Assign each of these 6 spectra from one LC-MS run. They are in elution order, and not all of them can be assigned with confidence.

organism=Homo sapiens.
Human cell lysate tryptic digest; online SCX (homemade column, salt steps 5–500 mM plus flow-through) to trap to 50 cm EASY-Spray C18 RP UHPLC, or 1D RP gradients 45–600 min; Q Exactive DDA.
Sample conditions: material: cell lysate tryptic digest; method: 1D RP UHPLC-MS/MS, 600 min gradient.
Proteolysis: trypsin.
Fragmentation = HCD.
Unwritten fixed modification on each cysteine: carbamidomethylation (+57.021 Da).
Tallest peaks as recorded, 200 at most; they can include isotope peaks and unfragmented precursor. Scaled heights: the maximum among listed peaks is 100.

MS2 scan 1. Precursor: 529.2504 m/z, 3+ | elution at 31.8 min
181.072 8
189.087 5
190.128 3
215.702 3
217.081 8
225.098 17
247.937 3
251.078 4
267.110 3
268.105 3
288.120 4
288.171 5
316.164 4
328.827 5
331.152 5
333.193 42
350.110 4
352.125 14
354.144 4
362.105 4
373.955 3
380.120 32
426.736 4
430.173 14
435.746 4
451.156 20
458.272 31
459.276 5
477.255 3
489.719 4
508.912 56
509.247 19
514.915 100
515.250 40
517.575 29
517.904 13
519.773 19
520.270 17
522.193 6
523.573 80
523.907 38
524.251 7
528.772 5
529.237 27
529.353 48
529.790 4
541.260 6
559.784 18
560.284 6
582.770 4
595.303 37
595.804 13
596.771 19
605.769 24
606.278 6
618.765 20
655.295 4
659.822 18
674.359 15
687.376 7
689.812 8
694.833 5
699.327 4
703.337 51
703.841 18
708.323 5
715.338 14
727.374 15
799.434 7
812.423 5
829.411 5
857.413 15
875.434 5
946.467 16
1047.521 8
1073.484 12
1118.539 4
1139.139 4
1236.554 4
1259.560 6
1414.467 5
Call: (+43.01)-HSEAATAQREEWK
Chance of being right: 0.99
Molecular formula: C66H100N22O24
Matched intensity: 35%
From protein: Heterogeneous nuclear ribonucleoprotein D0 (HNRNPD, Q14103)
Protein positions: 86-98
Protein's organism: Homo sapiens
Explained peaks:
y2	333.193
y6	875.434
y7	946.467
y8	1047.521
y9++	559.784
y10++	595.303
y11++	659.822
y12++	703.337
b1	181.072
b2	268.105
y2-NH3	316.164
y6-H2O	857.413
y12-NH3++	694.833
b9-NH3++	489.719
b11-NH3++	618.765
parent-NH3+++	523.573
internal-SEA	288.120
parent-NH3+++ isotope	523.907
y9++ isotope	560.284
y10++ isotope	595.804
y12++ isotope	703.841

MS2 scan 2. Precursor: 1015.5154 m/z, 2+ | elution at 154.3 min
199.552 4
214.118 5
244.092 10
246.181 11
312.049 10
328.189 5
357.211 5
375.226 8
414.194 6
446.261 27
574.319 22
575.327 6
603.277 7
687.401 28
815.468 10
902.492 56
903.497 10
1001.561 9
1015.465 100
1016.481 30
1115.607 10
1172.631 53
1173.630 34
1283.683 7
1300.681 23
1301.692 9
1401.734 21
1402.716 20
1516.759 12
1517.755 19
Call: AVVNEDTQGNVSQLQAEVK picked at isotope +1
Chance of being right: 0.75
Could also be: AVVN(+0.98)EDTQGNVSQLQAEVK 0.10
A deamidated peptide is hard to tell from a heavier isotope of the unmodified one.
From protein: Kinesin-like protein KIF15 (KIF15, Q9NS87)
Protein positions: 367-385
Protein's organism: Homo sapiens
Explained peaks, taking the likeliest candidate:
y2	246.181
y3	375.226
y4	446.261
y5	574.319
y6	687.401
y7	815.468
y8	902.492
y9	1001.561
y10	1115.607
y11	1172.631
y12	1300.681
y13	1401.734
y14	1516.759
y3-H2O	357.211
internal-VN	214.118
internal-NE	244.092
y5 isotope	575.327
y8 isotope	903.497
y11 isotope	1173.630
y12 isotope	1301.692
y14 isotope	1517.755

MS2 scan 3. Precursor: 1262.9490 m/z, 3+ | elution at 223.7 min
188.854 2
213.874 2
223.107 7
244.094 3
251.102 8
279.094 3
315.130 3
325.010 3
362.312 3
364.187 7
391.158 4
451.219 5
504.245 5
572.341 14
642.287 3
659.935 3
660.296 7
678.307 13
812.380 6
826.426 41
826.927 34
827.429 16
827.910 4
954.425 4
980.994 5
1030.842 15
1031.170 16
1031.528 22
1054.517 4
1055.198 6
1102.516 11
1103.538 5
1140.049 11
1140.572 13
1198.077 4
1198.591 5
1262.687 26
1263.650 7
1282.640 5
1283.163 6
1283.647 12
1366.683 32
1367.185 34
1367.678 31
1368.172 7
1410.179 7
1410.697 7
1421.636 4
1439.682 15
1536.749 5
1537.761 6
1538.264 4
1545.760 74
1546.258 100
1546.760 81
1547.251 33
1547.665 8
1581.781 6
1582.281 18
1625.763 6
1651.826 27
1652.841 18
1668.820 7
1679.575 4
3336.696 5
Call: SYLSSSAPSSSPAGLDGSQQGAVPGLGPKPGCTDLGTGPK picked at isotope +1
Chance of being right: 0.85
Could also be: none of these 0.15
Molecular formula: C160H257N45O59S
Matched intensity: 62%
From protein: LIM domain-containing protein 1 (LIMD1, Q9UGP4)
Protein positions: 343-382
Protein's organism: Homo sapiens
Explained peaks:
y6	572.341
y11	1102.516
y17++	826.426
y27++	1282.640
y29++	1366.683
y33++	1545.760
b2	251.102
b3	364.187
b4	451.219
y16-NH3	1537.761
y33-H2O++	1536.749
b7-H2O	678.307
a2	223.107
y17++ isotope	826.927
y17++ 2nd isotope	827.429
y29++ isotope	1367.185
y29++ 2nd isotope	1367.678
y29++ 3rd isotope	1368.172
y33++ isotope	1546.258
y33++ 2nd isotope	1546.760
y33++ 3rd isotope	1547.251

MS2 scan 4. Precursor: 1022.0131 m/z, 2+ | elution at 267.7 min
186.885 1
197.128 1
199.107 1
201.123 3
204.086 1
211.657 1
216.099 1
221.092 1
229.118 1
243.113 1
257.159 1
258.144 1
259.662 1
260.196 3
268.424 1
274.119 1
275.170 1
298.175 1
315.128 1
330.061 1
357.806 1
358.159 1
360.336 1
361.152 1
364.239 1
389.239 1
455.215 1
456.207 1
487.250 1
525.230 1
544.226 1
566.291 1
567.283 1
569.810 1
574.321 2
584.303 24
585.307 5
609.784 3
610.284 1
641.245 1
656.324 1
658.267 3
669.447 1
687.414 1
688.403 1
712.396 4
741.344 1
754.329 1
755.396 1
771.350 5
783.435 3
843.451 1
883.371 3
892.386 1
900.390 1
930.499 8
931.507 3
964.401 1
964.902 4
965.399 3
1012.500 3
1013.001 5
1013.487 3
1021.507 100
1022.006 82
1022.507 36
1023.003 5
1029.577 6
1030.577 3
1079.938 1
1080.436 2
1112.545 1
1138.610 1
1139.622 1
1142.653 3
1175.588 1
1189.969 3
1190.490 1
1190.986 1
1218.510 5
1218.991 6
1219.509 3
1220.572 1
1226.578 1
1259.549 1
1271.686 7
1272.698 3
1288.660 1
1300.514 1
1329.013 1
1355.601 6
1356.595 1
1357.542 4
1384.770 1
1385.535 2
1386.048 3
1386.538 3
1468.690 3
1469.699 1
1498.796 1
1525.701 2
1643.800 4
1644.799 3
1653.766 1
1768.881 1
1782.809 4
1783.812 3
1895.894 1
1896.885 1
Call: DLEGENIEIVFAKPPDQK picked at isotope +1
Chance of being right: 0.90
Molecular formula: C91H144N22O31
Matched intensity: 23%
From protein: Heterogeneous nuclear ribonucleoprotein Q (SYNCRIP, O60506)
Protein positions: 395-412
Protein's organism: Homo sapiens
Explained peaks:
y2	275.170
y4	487.250
y5	584.303
y6	712.396
y7	783.435
y8	930.499
y9	1029.577
y10	1142.653
y11	1271.686
y12	1384.770
b2	229.118
b3	358.159
b5	544.226
b6	658.267
b7	771.350
b8	900.390
b9	1013.487
b10	1112.545
y2-H2O	257.159
y2-NH3	258.144
y5-H2O	566.291
y5-NH3	567.283
b6-NH3	641.245
b7-NH3	754.329
b8-NH3	883.371
a2	201.123
parent-NH3++	1013.001
y5 isotope	585.307
y8 isotope	931.507
y9 isotope	1030.577
y11 isotope	1272.698

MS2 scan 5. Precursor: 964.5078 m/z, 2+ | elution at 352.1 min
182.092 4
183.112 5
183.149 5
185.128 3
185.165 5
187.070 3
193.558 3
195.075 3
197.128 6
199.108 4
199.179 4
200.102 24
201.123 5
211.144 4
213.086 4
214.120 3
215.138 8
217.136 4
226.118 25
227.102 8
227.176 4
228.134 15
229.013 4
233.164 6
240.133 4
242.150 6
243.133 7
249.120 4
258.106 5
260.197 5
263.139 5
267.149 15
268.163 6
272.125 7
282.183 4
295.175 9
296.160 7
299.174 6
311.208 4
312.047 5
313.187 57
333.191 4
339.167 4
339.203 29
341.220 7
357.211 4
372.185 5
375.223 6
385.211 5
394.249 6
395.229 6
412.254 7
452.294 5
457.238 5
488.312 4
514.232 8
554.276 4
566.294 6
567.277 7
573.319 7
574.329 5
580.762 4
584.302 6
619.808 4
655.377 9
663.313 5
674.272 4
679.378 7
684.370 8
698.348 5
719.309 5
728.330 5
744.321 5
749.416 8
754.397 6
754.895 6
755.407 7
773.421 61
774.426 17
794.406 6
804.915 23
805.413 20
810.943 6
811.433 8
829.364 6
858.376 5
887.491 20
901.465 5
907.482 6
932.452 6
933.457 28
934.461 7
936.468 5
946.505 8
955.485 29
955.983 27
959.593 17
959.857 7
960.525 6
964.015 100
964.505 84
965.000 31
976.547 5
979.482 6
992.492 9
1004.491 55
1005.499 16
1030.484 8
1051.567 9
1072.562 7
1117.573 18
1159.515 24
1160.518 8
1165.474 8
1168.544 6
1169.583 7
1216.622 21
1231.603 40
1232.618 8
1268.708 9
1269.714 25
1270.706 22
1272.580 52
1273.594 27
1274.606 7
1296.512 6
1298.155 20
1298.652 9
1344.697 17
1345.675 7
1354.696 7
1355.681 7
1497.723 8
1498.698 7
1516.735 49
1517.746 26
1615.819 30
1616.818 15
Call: QAIVGDINIACPGMLDLK
Chance of being right: 0.99
Molecular formula: C83H142N22O26S2
Matched intensity: 47%
From protein: Acyl-CoA-binding domain-containing protein 7 (ACBD7, Q8N6N7)
Protein positions: 35-52
Protein's organism: Homo sapiens
Explained peaks:
y2	260.197
y3	375.223
y4	488.312
y7	773.421
y8	933.457
y9	1004.491
y10	1117.573
y11	1231.603
y12	1344.697
y14	1516.735
y15	1615.819
b2	200.102
b3	313.187
b4	412.254
b6	584.302
b8	811.433
y3-H2O	357.211
y7-H2O	755.407
b2-H2O	182.092
b3-H2O	295.175
b3-NH3	296.160
b4-H2O	394.249
b4-NH3	395.229
b6-H2O	566.294
b6-NH3	567.277
b7-H2O	679.378
b8-NH3	794.406
b9-NH3	907.482
parent-H2O++	955.485
parent++	964.505
internal-AI	185.128
internal-IN	228.134
internal-VGD	272.125
internal-NIA	299.174
internal-INI	341.220
internal-IVGD	385.211
internal-PGMLD	514.232
y7 isotope	774.426
y8 isotope	934.461
parent-H2O++ isotope	955.983
parent++ isotope	965.000
y9 isotope	1005.499
y14 isotope	1517.746
y15 isotope	1616.818

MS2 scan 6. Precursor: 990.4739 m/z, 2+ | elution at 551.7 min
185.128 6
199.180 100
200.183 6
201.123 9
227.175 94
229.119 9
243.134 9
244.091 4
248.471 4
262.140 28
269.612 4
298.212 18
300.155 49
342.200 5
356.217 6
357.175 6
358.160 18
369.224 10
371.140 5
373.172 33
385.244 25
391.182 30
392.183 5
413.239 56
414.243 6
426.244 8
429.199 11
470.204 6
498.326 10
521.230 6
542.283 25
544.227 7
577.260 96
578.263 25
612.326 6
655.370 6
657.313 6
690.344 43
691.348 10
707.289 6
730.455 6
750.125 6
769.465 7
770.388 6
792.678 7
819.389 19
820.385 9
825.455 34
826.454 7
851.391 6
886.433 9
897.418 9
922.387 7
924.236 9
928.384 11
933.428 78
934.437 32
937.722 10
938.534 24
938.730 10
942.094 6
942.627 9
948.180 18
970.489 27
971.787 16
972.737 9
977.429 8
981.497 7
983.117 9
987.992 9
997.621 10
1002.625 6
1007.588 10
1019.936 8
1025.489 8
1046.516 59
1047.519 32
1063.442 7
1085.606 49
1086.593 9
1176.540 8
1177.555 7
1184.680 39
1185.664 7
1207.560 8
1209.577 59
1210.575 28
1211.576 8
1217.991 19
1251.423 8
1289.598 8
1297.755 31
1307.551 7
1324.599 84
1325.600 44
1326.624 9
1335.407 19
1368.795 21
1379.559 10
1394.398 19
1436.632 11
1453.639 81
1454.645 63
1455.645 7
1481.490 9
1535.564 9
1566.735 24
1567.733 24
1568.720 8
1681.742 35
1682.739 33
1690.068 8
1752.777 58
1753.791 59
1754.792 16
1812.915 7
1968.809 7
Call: ILADLEDYLNELWEDK picked at isotope +1
Chance of being right: 0.90
Molecular formula: C90H135N19O31
Matched intensity: 67%
Explained peaks:
y2	262.140
y3	391.182
y4	577.260
y5	690.344
y6	819.389
y7	933.428
y8	1046.516
y9	1209.577
y10	1324.599
y11	1453.639
y12	1566.735
y13	1681.742
y14	1752.777
b2	227.175
b3	298.212
b4	413.239
b6	655.370
b7	770.388
y3-H2O	373.172
y11-NH3	1436.632
a2	199.180
a4	385.244
internal-LA	185.128
internal-DL-CO	201.123
internal-DL	229.119
internal-LE	243.134
internal-NE	244.091
internal-LAD	300.155
internal-LNE	357.175
internal-DLE	358.160
internal-DYL	392.183
internal-ADLE	429.199
a2 isotope	200.183
b4 isotope	414.243
y4 isotope	578.263
y5 isotope	691.348
y6 isotope	820.385
y7 isotope	934.437
y8 isotope	1047.519
y9 isotope	1210.575
y9 2nd isotope	1211.576
y10 isotope	1325.600
y11 isotope	1454.645
y11 2nd isotope	1455.645
y12 isotope	1567.733
y13 isotope	1682.739
y14 isotope	1753.791
y14 2nd isotope	1754.792